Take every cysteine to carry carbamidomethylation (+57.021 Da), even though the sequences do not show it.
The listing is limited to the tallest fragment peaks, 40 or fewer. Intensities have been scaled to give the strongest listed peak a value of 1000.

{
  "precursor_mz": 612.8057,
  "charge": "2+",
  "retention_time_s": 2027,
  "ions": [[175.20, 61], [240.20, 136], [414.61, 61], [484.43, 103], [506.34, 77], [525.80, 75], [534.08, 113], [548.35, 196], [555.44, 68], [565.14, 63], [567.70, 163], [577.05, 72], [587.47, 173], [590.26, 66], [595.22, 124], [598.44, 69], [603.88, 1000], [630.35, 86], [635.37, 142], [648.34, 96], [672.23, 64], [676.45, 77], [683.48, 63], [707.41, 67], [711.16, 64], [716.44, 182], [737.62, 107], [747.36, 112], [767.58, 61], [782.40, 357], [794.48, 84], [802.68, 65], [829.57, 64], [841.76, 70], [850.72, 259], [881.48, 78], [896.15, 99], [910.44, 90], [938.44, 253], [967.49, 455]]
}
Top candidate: EKGKFEEMAR
Certainty: almost certain, 99%
Modified residues: none
Formula: C52H85N15O17S
Monoisotopic mass: 1223.5969 Da
Precursor error: -0.0 ppm
Bond coverage: 7 of 9
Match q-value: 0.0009
Order not shown by the fragments: E7-A9
Ion assignments: 603.88 [precursor-H2O(2+)], 967.49 [y8], 782.40 [y6], 548.35 [y9(2+)], 635.37 [y5], 240.20 [b2-H2O], 484.43 [y8(2+)], 910.44 [y7], 506.34 [y4], 525.80 [b9(2+)], 590.26 [b5], 175.20 [y1]

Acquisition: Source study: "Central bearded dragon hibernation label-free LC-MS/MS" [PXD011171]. In terms of species, the sample is from Pogona vitticeps. The study profiles transcriptome and proteome changes across the hibernation season in a reptile, the central bearded dragon. Brain, heart and skeletal muscle were taken from three male animals per time point; proteomics compared late hibernation with 2 months post-arousal using label-free quantification. Enzyme: trypsin. Measurements were performed with Orbitrap Fusion Lumos as the instrument. Expect fragment mass errors of up to 0.5 m/z.